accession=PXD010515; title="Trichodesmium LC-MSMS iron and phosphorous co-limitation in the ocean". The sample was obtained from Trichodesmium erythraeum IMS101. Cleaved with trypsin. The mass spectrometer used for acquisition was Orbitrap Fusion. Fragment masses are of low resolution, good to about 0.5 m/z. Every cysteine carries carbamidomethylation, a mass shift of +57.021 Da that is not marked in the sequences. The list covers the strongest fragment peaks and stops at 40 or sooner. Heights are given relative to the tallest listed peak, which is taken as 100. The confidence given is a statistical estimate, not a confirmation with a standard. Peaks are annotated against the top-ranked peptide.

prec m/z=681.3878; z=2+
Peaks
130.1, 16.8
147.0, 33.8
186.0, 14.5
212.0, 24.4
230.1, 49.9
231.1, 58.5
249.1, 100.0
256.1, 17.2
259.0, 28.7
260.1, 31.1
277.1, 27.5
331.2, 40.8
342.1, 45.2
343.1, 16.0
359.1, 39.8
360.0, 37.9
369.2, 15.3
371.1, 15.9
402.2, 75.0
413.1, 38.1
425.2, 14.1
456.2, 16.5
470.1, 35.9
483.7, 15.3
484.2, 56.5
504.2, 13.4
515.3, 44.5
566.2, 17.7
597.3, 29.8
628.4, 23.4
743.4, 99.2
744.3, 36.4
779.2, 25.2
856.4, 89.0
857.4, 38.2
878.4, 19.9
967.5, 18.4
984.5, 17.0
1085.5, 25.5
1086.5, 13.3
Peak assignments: 249.1 a2; 743.4 y7; 856.4 y8; 402.2 y4; 515.3 y5; 331.2 y3; 857.4 y8 iso1; 744.3 y7 iso1; 147.0 y1; 260.1 y2; 259.0 b2-18; 277.1 b2; 1085.5 y10 or b10-17; 628.4 y6; 967.5 y9-17; 984.5 y9; 483.7 y9-18^2+
Peptide: EFTQLDIIAAIK
Certainty: 99%
Modified residues: none; Theoretical neutral mass: 1360.7602 Da; Matched intensity: 54%; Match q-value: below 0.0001; Protein: Uncharacterized AAA domain-containing protein ycf46 (Tery_1047, Q117A5); Protein positions: 456-467; Protein's organism: Trichodesmium erythraeum; Measured neutral mass: 1360.761 Da; Residues whose order the peaks leave open: E1-F2